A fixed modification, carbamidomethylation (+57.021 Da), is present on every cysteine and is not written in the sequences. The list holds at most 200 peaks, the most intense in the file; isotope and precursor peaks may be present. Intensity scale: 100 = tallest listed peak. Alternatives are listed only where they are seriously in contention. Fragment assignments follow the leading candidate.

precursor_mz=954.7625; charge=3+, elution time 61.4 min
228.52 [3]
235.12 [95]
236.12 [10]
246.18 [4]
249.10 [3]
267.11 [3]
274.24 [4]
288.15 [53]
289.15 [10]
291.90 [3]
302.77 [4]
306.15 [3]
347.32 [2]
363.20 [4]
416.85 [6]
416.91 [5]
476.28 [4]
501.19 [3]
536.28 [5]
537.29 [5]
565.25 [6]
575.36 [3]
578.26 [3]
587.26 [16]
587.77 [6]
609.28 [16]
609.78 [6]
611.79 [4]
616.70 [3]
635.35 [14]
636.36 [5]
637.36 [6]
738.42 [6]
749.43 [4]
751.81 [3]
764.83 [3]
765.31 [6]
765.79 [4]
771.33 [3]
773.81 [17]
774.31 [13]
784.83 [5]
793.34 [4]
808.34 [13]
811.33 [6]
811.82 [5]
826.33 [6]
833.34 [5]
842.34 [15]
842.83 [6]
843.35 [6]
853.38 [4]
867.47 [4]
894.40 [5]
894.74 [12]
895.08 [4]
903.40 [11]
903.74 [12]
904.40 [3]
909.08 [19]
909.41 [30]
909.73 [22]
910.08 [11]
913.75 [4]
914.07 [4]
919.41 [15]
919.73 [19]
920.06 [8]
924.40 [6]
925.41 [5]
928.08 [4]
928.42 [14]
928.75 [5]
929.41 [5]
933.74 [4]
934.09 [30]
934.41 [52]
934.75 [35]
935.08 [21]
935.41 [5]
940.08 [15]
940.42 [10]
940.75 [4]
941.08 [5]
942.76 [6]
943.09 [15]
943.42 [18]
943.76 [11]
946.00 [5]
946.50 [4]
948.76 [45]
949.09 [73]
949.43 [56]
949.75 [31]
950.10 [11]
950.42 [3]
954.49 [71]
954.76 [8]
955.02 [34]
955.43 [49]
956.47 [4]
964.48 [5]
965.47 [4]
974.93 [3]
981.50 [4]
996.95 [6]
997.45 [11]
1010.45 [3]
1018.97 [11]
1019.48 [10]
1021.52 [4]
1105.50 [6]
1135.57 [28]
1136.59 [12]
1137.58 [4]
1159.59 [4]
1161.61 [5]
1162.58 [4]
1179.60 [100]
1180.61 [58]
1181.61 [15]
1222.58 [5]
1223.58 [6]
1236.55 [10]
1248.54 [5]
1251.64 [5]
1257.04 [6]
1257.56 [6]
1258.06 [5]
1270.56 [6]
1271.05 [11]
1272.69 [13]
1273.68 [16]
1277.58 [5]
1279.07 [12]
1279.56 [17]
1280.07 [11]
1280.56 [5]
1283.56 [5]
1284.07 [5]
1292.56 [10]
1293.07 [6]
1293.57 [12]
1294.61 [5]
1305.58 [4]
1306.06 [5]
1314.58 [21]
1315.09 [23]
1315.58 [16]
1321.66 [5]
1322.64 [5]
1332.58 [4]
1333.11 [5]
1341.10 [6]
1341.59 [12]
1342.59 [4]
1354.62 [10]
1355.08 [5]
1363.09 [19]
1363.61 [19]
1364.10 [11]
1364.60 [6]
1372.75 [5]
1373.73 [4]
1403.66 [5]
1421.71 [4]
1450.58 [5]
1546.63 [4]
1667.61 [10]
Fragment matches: 235.12: b2; 236.12: b2 13C; 288.15: b3-H2O; 289.15: b3-H2O 13C; 306.15: b3; 363.20: y3; 476.28: y4; 738.42: y6; 764.83: y13-NH3^2; 808.34: b8-H2O; 833.34: b16-H2O^2; 842.34: b16^2; 867.47: y7; 909.08: y25^3; 909.41: y25^3 13C; 948.76: precursor-H2O^3; 949.09: precursor-H2O^3 13C; 949.43: precursor-H2O^3 13C2; 954.76: precursor^3; 964.48: y8-NH3; 965.47: y8-NH3 13C; 981.50: y8; 1010.45: y18-NH3^2; 1018.97: y18^2; 1019.48: y18^2 13C; 1162.58: y10-NH3; 1179.60: y10; 1180.61: y10 13C; 1181.61: y10 13C2; 1270.56: y23-NH3^2; 1271.05: y23-NH3^2 13C; 1279.07: y23^2; 1279.56: y23^2 13C; 1280.07: y23^2 13C2; 1280.56: y23^2 13C3; 1305.58: y24-H2O^2; 1306.06: y24-NH3^2; 1314.58: y24^2; 1315.09: y24^2 13C; 1315.58: y24^2 13C2; 1332.58: y11; 1363.09: y25^2
Candidate: HPASNFGDVSTFGNVDPTNEYVISTR and a potassium ion in place of a proton (+37.956 Da), position not fixed by the fragments
Match confidence: 40%
Close rivals: something else (confidence 60%)
Observed mass: 2861.266 Da

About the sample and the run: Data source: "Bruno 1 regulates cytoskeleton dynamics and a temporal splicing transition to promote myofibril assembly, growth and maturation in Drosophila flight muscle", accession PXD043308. The sample is from Drosophila melanogaster. The sample: material: flight muscle. Protease used: trypsin. Fragmentation by HCD; spectra measured on Q Exactive HF.